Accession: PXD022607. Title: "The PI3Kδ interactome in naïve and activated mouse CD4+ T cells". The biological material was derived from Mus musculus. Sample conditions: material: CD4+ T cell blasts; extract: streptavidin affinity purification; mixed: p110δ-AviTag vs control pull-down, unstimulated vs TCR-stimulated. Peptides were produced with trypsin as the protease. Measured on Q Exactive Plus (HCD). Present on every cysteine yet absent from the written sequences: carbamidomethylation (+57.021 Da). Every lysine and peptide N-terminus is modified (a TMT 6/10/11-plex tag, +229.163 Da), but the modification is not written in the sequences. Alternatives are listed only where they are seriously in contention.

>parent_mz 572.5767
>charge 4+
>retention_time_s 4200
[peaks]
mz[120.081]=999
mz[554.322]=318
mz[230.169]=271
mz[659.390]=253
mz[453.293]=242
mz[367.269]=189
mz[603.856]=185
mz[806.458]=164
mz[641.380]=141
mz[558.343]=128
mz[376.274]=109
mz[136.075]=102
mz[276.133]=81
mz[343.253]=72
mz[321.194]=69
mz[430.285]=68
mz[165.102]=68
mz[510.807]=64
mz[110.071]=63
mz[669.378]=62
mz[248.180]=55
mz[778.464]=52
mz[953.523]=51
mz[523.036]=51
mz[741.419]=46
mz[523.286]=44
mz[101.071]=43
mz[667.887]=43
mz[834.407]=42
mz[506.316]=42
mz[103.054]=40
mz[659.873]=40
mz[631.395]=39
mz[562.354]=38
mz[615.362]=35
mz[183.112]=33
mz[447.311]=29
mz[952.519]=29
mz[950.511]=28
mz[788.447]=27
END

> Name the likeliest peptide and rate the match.
LSQTFFQVSDGDKK, secure

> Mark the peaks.
| m/z | ion |
|---|---|
| 101.071 | imm Q |
| 120.081 | imm F |
| 230.169 | cleaved tag |
| 276.133 | int. FQ |
| 343.253 | b1 |
| 367.269 | y2++ |
| 376.274 | y1 |
| 430.285 | b2 |
| 453.293 | y4++ |
| 510.807 | y5++ |
| 554.322 | y6++ |
| 558.343 | b3 |
| 603.856 | y7++ |
| 631.395 | a4 |
| 641.380 | b4-H2O |
| 659.390 | b4 |
| 667.887 | y8++ |
| 741.419 | y9++ |
| 778.464 | a5 |
| 788.447 | b5-H2O |
| 806.458 | b5 |
| 953.523 | b6 |

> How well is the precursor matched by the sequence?
From the calculated m/z, 572.5780, an error of -2.2 ppm follows.